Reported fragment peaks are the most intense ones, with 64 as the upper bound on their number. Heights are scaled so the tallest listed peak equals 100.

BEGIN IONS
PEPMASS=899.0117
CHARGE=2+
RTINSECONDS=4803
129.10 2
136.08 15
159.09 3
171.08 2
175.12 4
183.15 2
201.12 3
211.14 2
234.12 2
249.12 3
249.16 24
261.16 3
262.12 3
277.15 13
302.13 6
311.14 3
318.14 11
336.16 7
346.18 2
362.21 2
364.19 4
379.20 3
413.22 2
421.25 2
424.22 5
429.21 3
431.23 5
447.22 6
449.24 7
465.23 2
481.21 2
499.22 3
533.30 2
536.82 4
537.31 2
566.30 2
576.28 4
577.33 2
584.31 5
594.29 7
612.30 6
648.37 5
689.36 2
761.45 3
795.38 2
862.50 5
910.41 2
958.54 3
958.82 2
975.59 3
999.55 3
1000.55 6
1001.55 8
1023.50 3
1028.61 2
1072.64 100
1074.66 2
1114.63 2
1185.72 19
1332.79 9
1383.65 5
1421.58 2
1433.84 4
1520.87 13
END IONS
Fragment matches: imm(Y) (136.08); y(1) (175.12); internal LP-28 (183.15); internal IS (201.12); internal LP (211.14); internal TF (249.12); a(2) (249.16); internal FL (261.16); b(2) (277.15); internal STF-18 (318.14); internal STF (336.16); b(3)-18 (346.18); internal TFL (362.21); b(3) (364.19); b(4)-18 (447.22); internal ISTF (449.24); b(4) (465.23); y(10)(2+) (536.82); y(5) (577.33); a(5) (584.31); b(5)-18 (594.29); b(5) (612.30); y(6) (648.37); y(7) (761.45); y(8) (862.50); y(9) (975.59); y(10) (1072.64); y(11) (1185.72); y(12) (1332.79); y(13) (1433.84); y(14) (1520.87)
Rank 1: YISTFLPLTLATTSLR, 99%
Mods: none; Mass error: +0.3 ppm; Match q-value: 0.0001; Protein: Uncharacterized protein (PSYICH_LOCUS2187, A0A9P0G875); Location: 739-754; Observed mass: 1796.009 Da

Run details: Sampled organism(s): Psylliodes chrysocephalus. The sample: material: whole body, adult females (pool of 4). Enzyme used for proteolysis: trypsin. Data were collected with HCD fragmentation on Q Exactive.